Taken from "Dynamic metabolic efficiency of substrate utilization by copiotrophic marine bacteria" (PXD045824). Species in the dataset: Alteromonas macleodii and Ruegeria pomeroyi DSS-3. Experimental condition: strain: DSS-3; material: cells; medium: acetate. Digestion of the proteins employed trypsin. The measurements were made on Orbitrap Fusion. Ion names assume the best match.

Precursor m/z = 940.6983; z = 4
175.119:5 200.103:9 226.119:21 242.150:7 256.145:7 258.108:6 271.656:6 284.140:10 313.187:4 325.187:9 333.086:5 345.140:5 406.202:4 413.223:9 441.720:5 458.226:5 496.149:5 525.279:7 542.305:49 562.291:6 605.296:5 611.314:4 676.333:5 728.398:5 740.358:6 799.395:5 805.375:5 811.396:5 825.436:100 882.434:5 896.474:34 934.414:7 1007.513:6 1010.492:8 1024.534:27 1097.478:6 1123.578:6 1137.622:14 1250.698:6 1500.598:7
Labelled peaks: y1 +R (175.119) | y5 (542.305) | y5^2+ (271.656) | y7 +PW (825.436) | y7^2+ (413.223) | y8 +A (896.474) | y9 +Q (1024.534) | y10 +L (1137.622) | y11 +L (1250.698) | b4 (458.226) | b5 +F (605.296) | b6 +A (676.333) | b7 +E (805.375) | b8 +E (934.414) | b9 +Y (1097.478) | b13 (1500.598) | y5-NH3 (525.279) | y9-NH3 (1007.513) | internal AQ (200.103) | internal PQ (226.119) | internal QL (242.150) | internal PW-CO (256.145) | internal EQ (258.108) | internal PW (284.140) | internal AQL (313.187) | internal PQV (325.187) | internal GC[Carbamidomethyl]D (333.086) | internal SEQ (345.140) | internal YGC[Carbamidomethyl]D (496.149) | internal PQVSAQ (611.314)
Candidate: LSEQFAEEYGC[Carbamidomethyl]DAPQVSAQEAAQLLQAPWPGNVR (prob. 90%)
Modified residues: carbamidomethylation on C11 | Monoisotopic mass: 3758.7635 Da | Share of listed intensity explained: 88% | Bonds covered: 14 of 33 | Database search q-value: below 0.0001 | Protein: C4-dicarboxylate transport transcriptional regulatory protein DctD (dctD-1, Q5LS76) | Observed mass: 3758.764 Da | Residues the ladder does not order: L1-Q4, G10-A13, P14-Q23, P28-W29, P30-V33